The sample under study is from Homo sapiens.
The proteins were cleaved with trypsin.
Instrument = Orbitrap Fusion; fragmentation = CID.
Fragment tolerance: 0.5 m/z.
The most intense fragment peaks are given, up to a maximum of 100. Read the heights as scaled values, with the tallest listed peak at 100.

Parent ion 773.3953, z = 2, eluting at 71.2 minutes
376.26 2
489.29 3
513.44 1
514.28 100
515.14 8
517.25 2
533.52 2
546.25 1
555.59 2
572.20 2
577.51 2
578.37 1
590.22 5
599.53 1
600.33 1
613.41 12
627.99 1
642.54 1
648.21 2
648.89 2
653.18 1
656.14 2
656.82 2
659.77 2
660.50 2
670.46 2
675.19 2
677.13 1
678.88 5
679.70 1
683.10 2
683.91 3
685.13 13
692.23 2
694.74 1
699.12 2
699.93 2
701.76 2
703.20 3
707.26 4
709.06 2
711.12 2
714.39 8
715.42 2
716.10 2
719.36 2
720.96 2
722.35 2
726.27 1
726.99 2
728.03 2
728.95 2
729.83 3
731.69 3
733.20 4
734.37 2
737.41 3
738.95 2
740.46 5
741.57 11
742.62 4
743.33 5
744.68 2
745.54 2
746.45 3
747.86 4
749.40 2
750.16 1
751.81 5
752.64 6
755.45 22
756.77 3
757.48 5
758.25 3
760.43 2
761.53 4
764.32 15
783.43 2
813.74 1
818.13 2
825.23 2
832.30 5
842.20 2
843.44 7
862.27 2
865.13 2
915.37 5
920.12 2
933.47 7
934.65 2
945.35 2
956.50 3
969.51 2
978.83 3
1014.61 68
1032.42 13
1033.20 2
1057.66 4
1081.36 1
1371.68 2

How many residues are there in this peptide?
12 residues long.

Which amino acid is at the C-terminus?
Arginine (R).

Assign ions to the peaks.
514.28 = y4 | 613.41 = y5 +V | 714.39 = y6 +T | 843.44 = y7 +E | 956.50 = y8 +L | 1057.66 = y9 +T | 678.88 = y11²⁺ +EK[Acetyl] | 489.29 = b3 +[Acetyl]-M[Oxidation]EK[Acetyl] | 590.22 = b4 +T | 703.20 = b5 +L | 832.30 = b6 +E | 933.47 = b7 +T | 1032.42 = b8 +V | 572.20 = b4-H2O | 685.13 = b5-H2O | 915.37 = b7-H2O | 1014.61 = b8-H2O | 675.19 = a5 | 764.32 = precursor-H2O²⁺ | 515.14 = y4 M+1 | 715.42 = y6 M+1 | 934.65 = b7 M+1

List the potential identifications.
[Acetyl]-M[Oxidation]EK[Acetyl]TLETVPLER
Confidence: high, 99%
Other possibilities: none in contention

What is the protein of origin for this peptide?
Heterogeneous nuclear ribonucleoproteins A2/B1 (HNRNPA2B1, P22626), residues 1 to 12.